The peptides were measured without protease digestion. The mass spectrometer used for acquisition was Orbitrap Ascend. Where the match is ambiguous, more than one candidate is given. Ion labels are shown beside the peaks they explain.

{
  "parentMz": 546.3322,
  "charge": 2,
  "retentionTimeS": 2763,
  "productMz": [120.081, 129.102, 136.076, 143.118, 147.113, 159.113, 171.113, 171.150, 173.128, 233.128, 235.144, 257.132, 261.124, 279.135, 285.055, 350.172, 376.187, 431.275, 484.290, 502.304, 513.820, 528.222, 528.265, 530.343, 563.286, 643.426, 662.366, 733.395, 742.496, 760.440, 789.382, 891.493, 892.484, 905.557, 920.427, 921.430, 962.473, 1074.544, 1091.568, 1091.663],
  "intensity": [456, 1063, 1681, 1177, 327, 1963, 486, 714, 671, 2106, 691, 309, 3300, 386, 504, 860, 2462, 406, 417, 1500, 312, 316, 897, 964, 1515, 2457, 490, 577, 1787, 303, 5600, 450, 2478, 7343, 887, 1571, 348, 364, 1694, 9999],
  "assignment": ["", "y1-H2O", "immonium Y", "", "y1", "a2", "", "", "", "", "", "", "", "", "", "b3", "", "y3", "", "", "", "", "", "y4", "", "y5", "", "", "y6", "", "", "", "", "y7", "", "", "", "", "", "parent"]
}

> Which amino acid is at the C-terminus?
K, that is, lysine.

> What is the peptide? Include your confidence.
SVYVLVRQK (confidence 99%)

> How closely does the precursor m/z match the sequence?
m/z (calc) = 546.3322; error = 0.0 ppm.